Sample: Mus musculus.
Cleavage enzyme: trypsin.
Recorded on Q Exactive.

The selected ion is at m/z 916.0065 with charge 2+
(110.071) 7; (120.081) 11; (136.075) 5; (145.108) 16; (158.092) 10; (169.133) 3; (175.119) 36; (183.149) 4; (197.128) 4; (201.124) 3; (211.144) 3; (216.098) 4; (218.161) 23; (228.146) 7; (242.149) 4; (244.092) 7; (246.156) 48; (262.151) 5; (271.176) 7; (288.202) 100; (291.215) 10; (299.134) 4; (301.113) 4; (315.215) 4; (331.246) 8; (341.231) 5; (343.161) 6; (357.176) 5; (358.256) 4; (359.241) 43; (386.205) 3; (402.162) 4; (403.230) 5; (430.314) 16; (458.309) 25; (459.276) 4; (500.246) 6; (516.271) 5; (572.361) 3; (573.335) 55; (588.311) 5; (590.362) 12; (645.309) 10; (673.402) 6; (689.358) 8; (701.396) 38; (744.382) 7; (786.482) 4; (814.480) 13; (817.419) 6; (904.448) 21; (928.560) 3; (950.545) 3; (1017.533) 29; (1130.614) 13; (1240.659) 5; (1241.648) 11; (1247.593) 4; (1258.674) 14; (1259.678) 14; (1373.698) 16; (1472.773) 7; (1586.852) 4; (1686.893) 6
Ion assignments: 175.119 = y1 +R, 288.202 = y2 +L, 403.230 = y3 +D, 588.311 = y5 +AN, 689.358 = y6 +T, 817.419 = y7 +Q, 904.448 = y8 +S, 1017.533 = y9 +L, 1130.614 = y10 +I, 1258.674 = y11 +Q, 1373.698 = y12 +D, 1472.773 = y13 +V, 246.156 = b1 +(itraq4)-T, 359.241 = b2 +L, 458.309 = b3 +V, 573.335 = b4 +D, 701.396 = b5 +Q, 814.480 = b6 +I, 158.092 = y1-17, 271.176 = y2-17, 386.205 = y3-17, 500.246 = y4-17, 1240.659 = y11-18, 1241.648 = y11-17, 341.231 = b2-18, 218.161 = a1, 331.246 = a2, 430.314 = a3, 673.402 = a5, 786.482 = a6, 201.124 = int(LS), 216.098 = int(SQ), 242.149 = int(QI), 244.092 = int(DQ), 301.113 = int(AND), 343.161 = int(VDQ), 357.176 = int(DQI), 402.162 = int(TAND), 145.108 = intact tag, 1259.678 = y11+i
Leading candidate: (itraq4)-TLVDQILSQTANDLR
Probability correct: 99%
Modified residues: an iTRAQ 4-plex tag on the N-terminus | Explained intensity: 83% | Observed mass: 1829.998 Da